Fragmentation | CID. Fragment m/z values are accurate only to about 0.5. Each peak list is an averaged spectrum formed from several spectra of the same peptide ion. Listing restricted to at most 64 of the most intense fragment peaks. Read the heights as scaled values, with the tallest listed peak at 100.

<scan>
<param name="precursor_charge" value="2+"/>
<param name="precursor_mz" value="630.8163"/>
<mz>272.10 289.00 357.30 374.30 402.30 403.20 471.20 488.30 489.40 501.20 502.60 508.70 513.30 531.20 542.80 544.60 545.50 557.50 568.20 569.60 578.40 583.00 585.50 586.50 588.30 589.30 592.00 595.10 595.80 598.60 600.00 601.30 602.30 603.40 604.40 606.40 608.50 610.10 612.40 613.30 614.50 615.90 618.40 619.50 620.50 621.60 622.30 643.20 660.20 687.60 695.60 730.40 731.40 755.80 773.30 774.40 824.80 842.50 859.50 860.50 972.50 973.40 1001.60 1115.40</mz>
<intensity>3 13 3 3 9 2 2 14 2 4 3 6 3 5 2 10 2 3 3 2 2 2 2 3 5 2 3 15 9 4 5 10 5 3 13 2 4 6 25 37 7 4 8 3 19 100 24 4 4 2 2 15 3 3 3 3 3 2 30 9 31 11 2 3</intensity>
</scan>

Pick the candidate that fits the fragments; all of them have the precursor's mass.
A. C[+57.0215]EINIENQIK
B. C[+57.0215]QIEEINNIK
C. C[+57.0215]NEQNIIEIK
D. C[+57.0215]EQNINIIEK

C[+57.0215]QIEEINNIK (B).

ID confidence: 0.99
Assignments: 488.30 y4, 601.30 y5, 730.40 y6, 859.50 y7, 972.50 y8, 289.00 b2, 402.30 b3, 531.20 b4, 660.20 b5, 773.30 b6, 471.20 y4-NH3, 842.50 y7-NH3, 272.10 b2-NH3, 513.30 b4-H2O, 643.20 b5-NH3, 621.60 precursor-H2O 2+, 403.20 b3 13C, 489.40 y4 13C, 602.30 y5 13C, 731.40 y6 13C, 860.50 y7 13C, 973.40 y8 13C